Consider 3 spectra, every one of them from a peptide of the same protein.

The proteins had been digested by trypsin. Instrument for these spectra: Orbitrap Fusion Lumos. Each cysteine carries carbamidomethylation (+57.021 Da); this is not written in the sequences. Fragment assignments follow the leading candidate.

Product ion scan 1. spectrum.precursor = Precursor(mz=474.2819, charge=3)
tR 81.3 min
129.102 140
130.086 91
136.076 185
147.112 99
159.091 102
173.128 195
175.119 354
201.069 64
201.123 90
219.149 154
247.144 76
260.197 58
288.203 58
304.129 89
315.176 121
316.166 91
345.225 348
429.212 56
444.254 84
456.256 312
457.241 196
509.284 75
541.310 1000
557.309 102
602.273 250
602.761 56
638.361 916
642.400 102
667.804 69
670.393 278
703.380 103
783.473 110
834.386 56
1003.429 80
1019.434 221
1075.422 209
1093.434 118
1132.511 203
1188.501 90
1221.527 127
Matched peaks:
- Imm-W, 159.091
- y_1+, 175.119
- b_2+, 315.176
- internal-WEL, 429.212
- y_4+, 444.254
- y_5+, 541.310
- b_4+, 557.309
- y_6+, 638.361
- a_5+, 642.400
- b_5+, 670.393
- b_6+, 783.473
Proposed peptide: KWELLIPPATPR [99%]

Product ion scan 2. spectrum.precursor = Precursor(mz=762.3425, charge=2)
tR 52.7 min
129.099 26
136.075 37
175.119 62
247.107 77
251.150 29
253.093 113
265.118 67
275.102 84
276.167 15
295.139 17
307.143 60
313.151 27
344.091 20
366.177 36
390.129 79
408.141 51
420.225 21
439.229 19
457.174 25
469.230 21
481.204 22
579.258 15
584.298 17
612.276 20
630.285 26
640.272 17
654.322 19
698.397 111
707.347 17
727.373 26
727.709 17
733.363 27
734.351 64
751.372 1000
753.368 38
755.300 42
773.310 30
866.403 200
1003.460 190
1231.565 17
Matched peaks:
- Imm-Y, 136.075
- y_1+, 175.119
- internal-LH, 251.150
- internal-HD, 253.093
- a_2+, 265.118
- b_2-H2O+, 275.102
- y_2+, 276.167
- internal-PSQ-H2O, 295.139
- internal-PSQ, 313.151
- internal-DLH, 366.177
- b_3-H2O+, 390.129
- b_3+, 408.141
- y_3+, 439.229
- internal-DLHD, 481.204
- b_5-H2O+, 640.272
- y_5+, 654.322
- y_6-H2O+, 733.363
- y_6-NH3+, 734.351
- y_6+, 751.372
- b_6-H2O+, 755.300
- b_6+, 773.310
- y_7+, 866.403
- y_8+, 1003.460
- y_10+, 1231.565
Proposed peptide: EYDLHDPSQYTR [99%]

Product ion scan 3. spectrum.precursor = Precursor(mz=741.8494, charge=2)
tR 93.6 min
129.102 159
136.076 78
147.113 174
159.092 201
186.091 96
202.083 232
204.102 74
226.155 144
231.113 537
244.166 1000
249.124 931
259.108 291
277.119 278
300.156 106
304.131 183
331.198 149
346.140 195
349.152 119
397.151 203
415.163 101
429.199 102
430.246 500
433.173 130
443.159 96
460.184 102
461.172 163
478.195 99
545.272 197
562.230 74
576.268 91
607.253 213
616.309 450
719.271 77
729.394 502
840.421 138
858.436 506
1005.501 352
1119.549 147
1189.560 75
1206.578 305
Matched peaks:
- y_1-H2O+, 129.102
- y_1+, 147.113
- Imm-W, 159.092
- internal-SN, 202.083
- y_2-H2O+, 226.155
- y_2+, 244.166
- a_2+, 249.124
- b_2-H2O+, 259.108
- b_2+, 277.119
- internal-LAD, 300.156
- b_3-H2O+, 346.140
- internal-FSN, 349.152
- internal-ELAD, 429.199
- y_3+, 430.246
- b_4-H2O+, 460.184
- b_4-NH3+, 461.172
- b_4+, 478.195
- y_4+, 545.272
- b_5-H2O+, 607.253
- y_5+, 616.309
- y_6+, 729.394
- y_7-H2O+, 840.421
- y_7+, 858.436
- y_8+, 1005.501
- y_9+, 1119.549
- y_10-NH3+, 1189.560
- y_10+, 1206.578
Proposed peptide: EFSNFELADWPK [99%]

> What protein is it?
Peptidase S1 domain-containing protein (g.1350, A0A1B6G4D0, Cuerna arida).

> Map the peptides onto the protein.
KWELLIPPATPR (2-13), EFSNFELADWPK (47-58), EYDLHDPSQYTR (432-443).

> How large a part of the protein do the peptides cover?
The coverage comes to 36 of 541 residues, or 7%.